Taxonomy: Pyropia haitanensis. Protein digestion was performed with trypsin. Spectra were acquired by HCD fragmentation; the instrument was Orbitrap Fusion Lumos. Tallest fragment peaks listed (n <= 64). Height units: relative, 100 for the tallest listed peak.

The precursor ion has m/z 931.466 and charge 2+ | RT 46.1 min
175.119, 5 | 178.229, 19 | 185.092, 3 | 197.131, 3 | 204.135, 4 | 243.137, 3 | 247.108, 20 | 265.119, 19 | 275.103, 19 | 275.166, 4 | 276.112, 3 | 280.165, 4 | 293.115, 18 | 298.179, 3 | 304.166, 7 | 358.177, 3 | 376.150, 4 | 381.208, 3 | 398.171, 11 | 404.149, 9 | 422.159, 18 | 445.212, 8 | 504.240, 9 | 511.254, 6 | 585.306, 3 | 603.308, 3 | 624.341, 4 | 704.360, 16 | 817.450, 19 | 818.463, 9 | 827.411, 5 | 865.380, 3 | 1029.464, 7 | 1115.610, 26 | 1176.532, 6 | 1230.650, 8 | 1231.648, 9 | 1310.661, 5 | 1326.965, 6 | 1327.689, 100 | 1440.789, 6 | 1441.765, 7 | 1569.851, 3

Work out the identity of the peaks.
y1: 175.119
y2: 304.166
y4: 504.240
y5: 603.308
y6: 704.360
y7: 817.450
y10: 1115.610
y11: 1230.650
y12: 1327.689
y13: 1440.789
b2: 293.115
b3: 422.159
y5-H2O: 585.306
y12-NH3: 1310.661
b2-H2O: 275.103
b3-H2O: 404.149
a2: 265.119
internal-EL: 243.137
internal-PDGQ: 398.171
internal-PDGQI: 511.254
internal-PDGQII: 624.341
y11 13C: 1231.648

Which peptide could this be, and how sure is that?
EYELPDGQIITVAEER
P(correct): 0.99
Also possible: none

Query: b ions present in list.
b2 and b3.